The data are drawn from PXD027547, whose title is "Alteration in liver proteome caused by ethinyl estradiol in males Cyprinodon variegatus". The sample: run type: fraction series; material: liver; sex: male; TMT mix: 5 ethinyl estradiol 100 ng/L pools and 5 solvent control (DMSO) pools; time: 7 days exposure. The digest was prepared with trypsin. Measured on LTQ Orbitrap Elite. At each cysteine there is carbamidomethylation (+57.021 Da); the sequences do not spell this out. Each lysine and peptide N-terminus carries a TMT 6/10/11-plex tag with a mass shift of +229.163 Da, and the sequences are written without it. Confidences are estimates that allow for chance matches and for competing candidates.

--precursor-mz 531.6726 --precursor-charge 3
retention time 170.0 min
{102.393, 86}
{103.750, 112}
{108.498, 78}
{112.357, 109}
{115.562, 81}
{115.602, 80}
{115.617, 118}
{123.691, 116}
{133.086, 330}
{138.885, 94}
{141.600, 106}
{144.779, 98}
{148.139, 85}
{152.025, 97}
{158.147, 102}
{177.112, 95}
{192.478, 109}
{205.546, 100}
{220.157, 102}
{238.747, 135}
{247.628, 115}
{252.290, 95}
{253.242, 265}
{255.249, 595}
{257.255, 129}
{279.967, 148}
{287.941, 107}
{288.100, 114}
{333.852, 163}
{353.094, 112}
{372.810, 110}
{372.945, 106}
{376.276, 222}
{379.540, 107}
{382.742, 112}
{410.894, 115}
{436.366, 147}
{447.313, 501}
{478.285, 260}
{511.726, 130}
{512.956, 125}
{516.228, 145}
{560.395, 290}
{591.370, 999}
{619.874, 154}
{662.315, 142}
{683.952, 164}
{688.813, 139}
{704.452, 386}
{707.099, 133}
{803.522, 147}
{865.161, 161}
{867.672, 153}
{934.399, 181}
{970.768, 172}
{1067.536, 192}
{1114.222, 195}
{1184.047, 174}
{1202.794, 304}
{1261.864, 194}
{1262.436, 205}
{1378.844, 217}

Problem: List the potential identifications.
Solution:
#1 FTLLVTELAK (firm)

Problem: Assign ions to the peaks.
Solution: y1 = 376.276; y2 = 447.313; b2 = 478.285; y3 = 560.395; b3 = 591.370; b4 = 704.452; b5 = 803.522

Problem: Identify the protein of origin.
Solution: chitinase (A0A3Q2DP18), residues 141 to 150.

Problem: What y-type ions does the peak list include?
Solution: y1, y2 and y3.